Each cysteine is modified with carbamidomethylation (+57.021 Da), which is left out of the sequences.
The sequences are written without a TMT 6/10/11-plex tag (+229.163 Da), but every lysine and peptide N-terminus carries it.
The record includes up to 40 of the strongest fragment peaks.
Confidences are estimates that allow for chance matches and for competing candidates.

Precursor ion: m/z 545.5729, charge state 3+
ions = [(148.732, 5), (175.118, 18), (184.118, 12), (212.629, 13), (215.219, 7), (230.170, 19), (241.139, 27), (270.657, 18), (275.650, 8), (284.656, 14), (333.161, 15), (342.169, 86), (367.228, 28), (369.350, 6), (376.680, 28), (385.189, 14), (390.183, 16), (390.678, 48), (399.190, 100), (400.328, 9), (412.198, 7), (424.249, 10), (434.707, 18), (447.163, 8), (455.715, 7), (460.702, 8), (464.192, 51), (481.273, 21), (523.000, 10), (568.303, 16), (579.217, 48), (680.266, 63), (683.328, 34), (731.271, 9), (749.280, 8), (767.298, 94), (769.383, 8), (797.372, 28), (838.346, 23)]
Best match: HGGSDNASTDCER
ID confidence: near certain
Modifications: only the fixed ones | Formula: C59[13C]4H100N21[15N]O27S | Precursor error: +0.9 ppm | Explained intensity: 84% | Cleavages seen: 11 of 12 | Precursor neutral mass: 1633.697 Da
Fragment annotation:
175.118	y1
184.118	b1^2+
212.629	b2^2+
230.170	intact tag
241.139	b3^2+
275.650	b4-H2O^2+
284.656	b4^2+
333.161	b5-H2O^2+
342.169	b5^2+
367.228	b1
390.183	b6-H2O^2+
390.678	b6-NH3^2+
399.190	b6^2+
424.249	b2
434.707	b7^2+
447.163	y3-NH3
464.192	y3
481.273	b3
568.303	b4
579.217	y4
680.266	y5
683.328	b5
749.280	y6-H2O
767.298	y6
769.383	a6
797.372	b6

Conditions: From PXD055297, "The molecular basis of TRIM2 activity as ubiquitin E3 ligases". Species listed for the study: Homo sapiens and Mus musculus. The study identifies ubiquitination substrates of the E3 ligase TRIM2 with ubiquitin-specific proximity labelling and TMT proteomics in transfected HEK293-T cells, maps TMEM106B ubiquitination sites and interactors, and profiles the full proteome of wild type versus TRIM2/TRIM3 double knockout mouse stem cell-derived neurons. Recorded for this sample: method: TMT isobaric labelling, high pH reversed-phase fractionation, nanoLC-MS/MS DDA; fraction: fraction 11. Cleavage enzyme: trypsin. Fragmentation = HCD.